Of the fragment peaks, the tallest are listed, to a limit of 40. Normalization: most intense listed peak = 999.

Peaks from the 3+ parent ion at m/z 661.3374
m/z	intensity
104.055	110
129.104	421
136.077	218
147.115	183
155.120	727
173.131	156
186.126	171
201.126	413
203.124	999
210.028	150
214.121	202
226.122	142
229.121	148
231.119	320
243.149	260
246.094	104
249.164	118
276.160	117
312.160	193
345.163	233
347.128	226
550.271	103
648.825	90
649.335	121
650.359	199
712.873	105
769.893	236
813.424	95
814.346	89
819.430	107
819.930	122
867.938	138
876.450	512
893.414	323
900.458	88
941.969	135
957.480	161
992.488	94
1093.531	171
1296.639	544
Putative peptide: VMNVNKPGNAGSYGFAVEK (prob. 0.99)
Theoretical neutral mass: 1980.9727 Da
Explained intensity: 65%
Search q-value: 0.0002
From protein: ABC transporter substrate-binding protein/permease (KII88_01910, A0AB35FXG3)
Location: 199-217
Measured neutral mass: 1980.990 Da
Order not fixed by the main ion series: P7-A10, G14-V17
Annotated peaks:
| m/z | ion |
|---|---|
| 203.124 | a2 |
| 1296.639 | y13 |
| 876.450 | y17^2 |
| 129.104 | y1-18 |
| 231.119 | b2 |
| 243.149 | int(NK) |
| 769.893 | y15^2 |
| 345.163 | b3 |
| 136.077 | Y immonium |
| 214.121 | int(NV) |
| 650.359 | y6 |
| 147.115 | y1 |
| 186.126 | int(NV-28) |
| 957.480 | y9 |
| 867.938 | y17-17^2 |
| 941.969 | y18^2 |
| 819.930 | y16^2 13C |
| 276.160 | y2 |
| 104.055 | M immonium |
| 819.430 | y16^2 |
| 712.873 | y14^2 |
| 246.094 | int(MN) |
| 813.424 | y7 |
| 648.825 | y13^2 |
| 900.458 | y8 |
Probable second peptide in the scan: EVTVDEVNAAM[Oxidation]K, charge 2, m/z 661.33; its peaks: b2 229.121, y5 550.271, y8 893.414, y9 992.488, y10 1093.531

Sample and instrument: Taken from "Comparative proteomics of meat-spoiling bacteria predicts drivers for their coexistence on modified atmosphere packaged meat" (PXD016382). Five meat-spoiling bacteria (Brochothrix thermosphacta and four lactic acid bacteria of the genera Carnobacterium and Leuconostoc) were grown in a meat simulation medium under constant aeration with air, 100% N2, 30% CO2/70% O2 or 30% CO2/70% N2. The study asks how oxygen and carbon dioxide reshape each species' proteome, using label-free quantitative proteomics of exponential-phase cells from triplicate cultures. Conditions of this sample: material: bacterial cells; medium: meat simulation medium; time: exponential growth phase. Proteins were cut into peptides with trypsin. Precursors were fragmented using HCD; instrument: Q Exactive HF-X.